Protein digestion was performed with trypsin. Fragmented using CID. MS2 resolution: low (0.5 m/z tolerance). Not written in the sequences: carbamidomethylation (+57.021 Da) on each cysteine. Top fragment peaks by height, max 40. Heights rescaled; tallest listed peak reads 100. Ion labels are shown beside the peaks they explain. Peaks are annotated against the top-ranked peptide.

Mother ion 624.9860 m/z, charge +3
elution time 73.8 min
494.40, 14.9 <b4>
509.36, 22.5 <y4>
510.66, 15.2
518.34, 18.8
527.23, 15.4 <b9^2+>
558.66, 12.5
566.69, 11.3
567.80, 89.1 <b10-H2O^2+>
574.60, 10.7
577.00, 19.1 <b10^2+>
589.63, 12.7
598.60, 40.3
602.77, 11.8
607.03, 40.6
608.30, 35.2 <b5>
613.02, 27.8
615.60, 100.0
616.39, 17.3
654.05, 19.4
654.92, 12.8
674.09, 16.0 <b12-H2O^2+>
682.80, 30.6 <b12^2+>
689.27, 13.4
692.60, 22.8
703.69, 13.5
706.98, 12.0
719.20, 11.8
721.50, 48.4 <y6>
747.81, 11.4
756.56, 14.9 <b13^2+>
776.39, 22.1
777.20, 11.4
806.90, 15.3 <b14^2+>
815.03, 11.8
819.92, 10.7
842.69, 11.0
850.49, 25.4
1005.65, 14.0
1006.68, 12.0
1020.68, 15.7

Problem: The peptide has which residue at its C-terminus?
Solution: K = lysine.

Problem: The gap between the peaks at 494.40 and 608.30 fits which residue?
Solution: The spacing comes out at 113.90. That corresponds to asparagine (N), residue mass 114.04.

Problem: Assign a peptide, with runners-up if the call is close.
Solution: HQEVNTQDTVLVFTNK - very strong

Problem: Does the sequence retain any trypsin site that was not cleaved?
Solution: Missed cleavages: none.